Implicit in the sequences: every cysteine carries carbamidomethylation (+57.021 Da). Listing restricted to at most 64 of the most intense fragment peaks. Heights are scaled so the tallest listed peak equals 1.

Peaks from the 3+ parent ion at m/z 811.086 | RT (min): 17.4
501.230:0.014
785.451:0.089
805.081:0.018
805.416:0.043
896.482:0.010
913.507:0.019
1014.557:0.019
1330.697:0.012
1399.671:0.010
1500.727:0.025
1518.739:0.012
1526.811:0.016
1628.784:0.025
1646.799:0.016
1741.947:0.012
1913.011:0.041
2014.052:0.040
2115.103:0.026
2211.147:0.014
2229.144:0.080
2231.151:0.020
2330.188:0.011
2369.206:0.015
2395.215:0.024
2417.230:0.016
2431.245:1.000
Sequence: TTNTTGNSKPVTNTTQPSTQKPK
Probability: 99%
Next best: none
Modified residues: none
Elemental formula: C100H171N31O39
Calculated monoisotopic mass: 2430.2350 Da
Bond coverage: 11 of 22
Observed mass: 2430.236 Da
Stretches of unproven order: G6-N7, S8-K9, P10-V11, T12-T14, P17-K23
Assignments: b5-H2O 501.230 | y7 785.451 | p-H2O 3+ 805.081 | p-NH3 3+ 805.416 | y8-NH3 896.482 | y8 913.507 | y9 1014.557 | y12 1330.697 | b14-H2O 1399.671 | b15-H2O 1500.727 | b15 1518.739 | y14 1526.811 | b16-H2O 1628.784 | b16 1646.799 | y16 1741.947 | y18 1913.011 | y19 2014.052 | y20 2115.103 | y21-H2O 2211.147 | y21 2229.144 | y22 2330.188 | p 2431.245

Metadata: The sample originates from Chryseobacterium nematophagum. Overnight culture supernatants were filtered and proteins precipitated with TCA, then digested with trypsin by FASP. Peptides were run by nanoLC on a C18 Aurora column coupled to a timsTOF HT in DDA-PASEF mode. The sample: material: culture supernatant (secreted proteins); genotype: wild type; time: overnight culture; extract: TCA precipitation. Protease for the digest: trypsin. The spectra were recorded on timsTOF HT.